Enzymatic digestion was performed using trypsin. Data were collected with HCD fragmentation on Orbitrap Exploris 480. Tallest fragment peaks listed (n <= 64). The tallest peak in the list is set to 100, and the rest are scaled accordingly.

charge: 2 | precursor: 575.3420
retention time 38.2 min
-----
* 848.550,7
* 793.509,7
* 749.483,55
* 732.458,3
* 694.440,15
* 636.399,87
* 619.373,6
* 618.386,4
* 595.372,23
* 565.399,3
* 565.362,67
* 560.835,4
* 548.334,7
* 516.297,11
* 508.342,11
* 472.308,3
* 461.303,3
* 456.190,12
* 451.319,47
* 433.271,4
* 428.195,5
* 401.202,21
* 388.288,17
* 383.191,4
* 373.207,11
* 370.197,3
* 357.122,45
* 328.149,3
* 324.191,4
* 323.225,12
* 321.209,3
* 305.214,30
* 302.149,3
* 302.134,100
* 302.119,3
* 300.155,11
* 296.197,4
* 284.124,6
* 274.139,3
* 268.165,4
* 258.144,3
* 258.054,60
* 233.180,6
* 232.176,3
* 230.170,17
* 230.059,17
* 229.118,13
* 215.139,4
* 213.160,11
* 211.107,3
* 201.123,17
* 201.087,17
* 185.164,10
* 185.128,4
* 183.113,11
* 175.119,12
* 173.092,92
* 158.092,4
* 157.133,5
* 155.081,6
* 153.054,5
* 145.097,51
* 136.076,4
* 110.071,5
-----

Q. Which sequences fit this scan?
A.
1. TAEVLANK[TMTpro] (0.99)

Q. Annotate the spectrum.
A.
145.10 a2
155.08 b2-H2O
157.13 LA-CO internal
173.09 b2
185.13 LA internal
185.16 VL-CO internal
201.09 AE internal
201.12 EV-CO internal
211.11 EV-H2O internal
213.16 VL internal
229.12 EV internal
274.14 a3
284.12 b3-H2O
300.16 AEV internal
302.13 b3
305.21 cleaved tag
373.21 a4
383.19 b4-H2O
401.20 b4
451.32 y1
548.33 y2-NH3
565.36 y2
618.39 y3-H2O
619.37 y3-NH3
636.40 y3
732.46 y4-NH3
749.48 y4
848.55 y5

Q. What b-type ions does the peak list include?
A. b2, b3 and b4.

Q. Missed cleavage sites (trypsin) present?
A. The peptide contains none.

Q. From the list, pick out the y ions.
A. y1, y2, y3, y4 and y5.

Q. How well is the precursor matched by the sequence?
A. The m/z should be 575.3436 in theory, so the error is -2.7 ppm.